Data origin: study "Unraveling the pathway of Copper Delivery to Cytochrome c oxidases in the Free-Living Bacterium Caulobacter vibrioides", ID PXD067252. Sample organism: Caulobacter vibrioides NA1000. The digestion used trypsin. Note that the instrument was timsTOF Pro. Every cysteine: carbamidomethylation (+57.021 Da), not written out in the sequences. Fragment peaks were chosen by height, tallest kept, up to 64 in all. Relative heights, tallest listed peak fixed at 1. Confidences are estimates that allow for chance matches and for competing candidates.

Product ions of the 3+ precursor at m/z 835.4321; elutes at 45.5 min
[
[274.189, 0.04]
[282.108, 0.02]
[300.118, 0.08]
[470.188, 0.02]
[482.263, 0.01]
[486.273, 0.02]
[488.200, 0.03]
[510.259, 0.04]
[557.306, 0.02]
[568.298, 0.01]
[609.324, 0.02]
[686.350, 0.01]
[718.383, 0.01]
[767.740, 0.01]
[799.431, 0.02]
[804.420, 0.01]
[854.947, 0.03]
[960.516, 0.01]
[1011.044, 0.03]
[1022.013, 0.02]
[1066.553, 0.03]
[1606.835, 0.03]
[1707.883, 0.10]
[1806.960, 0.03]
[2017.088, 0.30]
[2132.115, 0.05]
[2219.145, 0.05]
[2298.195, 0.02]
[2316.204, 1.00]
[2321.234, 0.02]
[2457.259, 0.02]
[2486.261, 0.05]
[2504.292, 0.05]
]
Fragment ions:
mz,ion
274.189,y2
282.108,int. PSD-H2O
300.118,int. PSD
470.188,b5-H2O
486.273,y4
488.200,b5
510.259,int. PSDPL
557.306,y5
568.298,y10^2
609.324,int. PSDPLV
686.350,y6
799.431,y7
960.516,y17^2
1066.553,y19^2
1606.835,y14
1707.883,y15
1806.960,y16
2017.088,y18
2132.115,y19
2219.145,y20
2298.195,y21-H2O
2316.204,y21
2504.292,prec
Sequence: STPSDPLVTTAWLAQHLEAPDVR
Posterior probability: 99%
Calculated monoisotopic mass: 2503.2707 Da
Bond coverage: 14 of 22
Protein match: 3-mercaptopyruvate sulfurtransferase (CCNA_01492, A0A0H3C879)
Location: 2-24
Taxon: Caulobacter vibrioides
Measured neutral mass: 2503.274 Da